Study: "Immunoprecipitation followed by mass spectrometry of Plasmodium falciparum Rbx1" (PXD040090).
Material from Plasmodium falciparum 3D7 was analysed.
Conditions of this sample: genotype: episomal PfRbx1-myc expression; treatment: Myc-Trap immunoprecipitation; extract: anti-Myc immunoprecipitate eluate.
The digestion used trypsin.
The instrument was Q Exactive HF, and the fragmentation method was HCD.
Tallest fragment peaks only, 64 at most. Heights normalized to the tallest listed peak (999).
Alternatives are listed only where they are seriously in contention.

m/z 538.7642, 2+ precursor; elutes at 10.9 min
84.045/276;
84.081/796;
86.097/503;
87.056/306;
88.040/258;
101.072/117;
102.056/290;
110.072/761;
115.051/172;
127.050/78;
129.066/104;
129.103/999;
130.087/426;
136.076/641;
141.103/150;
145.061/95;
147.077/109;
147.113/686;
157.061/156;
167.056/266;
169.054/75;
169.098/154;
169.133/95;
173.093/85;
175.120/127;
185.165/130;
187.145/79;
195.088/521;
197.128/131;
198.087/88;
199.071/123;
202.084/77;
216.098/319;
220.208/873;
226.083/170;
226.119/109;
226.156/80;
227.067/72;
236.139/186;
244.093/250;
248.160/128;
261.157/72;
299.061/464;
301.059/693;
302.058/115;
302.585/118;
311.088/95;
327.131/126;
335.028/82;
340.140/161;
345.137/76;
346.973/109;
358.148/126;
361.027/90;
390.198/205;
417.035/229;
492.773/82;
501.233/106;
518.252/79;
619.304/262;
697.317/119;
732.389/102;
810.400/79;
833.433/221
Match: NETLTQNEK
Conf.: 0.99
Formula: C43H73N13O19
Theoretical neutral mass: 1075.5146 Da
Precursor error: -0.7 ppm
Explained intensity: 43%
Protein: CLPTM1 domain-containing protein, putative (PF3D7_1137300, Q8IHZ2)
Residues: 650-658
Protein's organism: Plasmodium falciparum
Measured neutral mass: 1075.514 Da
Annotation:
- imm(E-H2O), 84.045
- imm(K-NH3), 84.081
- imm(L/I), 86.097
- a1, 87.056
- imm(Q), 101.072
- imm(E), 102.056
- y1-H2O, 129.103
- y1-NH3, 130.087
- y1, 147.113
- a2, 216.098
- b2-H2O, 226.083
- b2-NH3, 227.067
- b2, 244.093
- b3-H2O, 327.131
- b3, 345.137
- y3, 390.198
- y4-NH3, 501.233
- y4, 518.252
- y5, 619.304
- y6, 732.389
- y7, 833.433